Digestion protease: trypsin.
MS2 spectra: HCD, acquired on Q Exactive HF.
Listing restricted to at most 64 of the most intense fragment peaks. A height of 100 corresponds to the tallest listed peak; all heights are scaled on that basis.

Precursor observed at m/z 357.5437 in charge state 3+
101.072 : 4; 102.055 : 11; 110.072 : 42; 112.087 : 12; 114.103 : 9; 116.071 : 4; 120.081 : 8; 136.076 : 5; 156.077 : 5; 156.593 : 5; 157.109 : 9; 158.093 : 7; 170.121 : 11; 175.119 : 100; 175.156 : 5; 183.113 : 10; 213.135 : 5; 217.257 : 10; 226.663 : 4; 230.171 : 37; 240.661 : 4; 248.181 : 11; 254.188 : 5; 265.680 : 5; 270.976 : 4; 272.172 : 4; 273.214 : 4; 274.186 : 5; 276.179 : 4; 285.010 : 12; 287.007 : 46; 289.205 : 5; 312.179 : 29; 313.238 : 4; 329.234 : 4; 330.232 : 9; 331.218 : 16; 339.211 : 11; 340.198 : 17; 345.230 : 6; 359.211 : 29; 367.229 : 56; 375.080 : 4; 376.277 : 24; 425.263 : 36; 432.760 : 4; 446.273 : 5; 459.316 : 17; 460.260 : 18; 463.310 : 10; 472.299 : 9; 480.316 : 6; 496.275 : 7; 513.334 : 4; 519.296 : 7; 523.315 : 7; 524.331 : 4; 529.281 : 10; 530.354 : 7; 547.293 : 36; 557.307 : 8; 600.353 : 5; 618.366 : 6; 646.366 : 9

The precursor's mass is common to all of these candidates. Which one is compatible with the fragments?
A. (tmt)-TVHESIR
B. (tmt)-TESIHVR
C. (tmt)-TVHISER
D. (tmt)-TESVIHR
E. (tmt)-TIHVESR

D, namely (tmt)-TESVIHR. A count of matched b and y ions gives 2 for A, 6 for B, 2 for C, 10 for D and 2 for E.

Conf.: confident
Fragment ions: 175.119 y1; 312.179 y2; 156.593 y2²⁺; 425.263 y3; 213.135 y3²⁺; 524.331 y4; 331.218 b1; 460.260 b2; 547.293 b3; 646.366 b4; 157.109 y1-H2O; 158.093 y1-NH3; 529.281 b3-H2O; 519.296 a3; 618.366 a4; 102.055 immonium E; 110.072 immonium H; 112.087 immonium R-NH3; 230.171 whole tag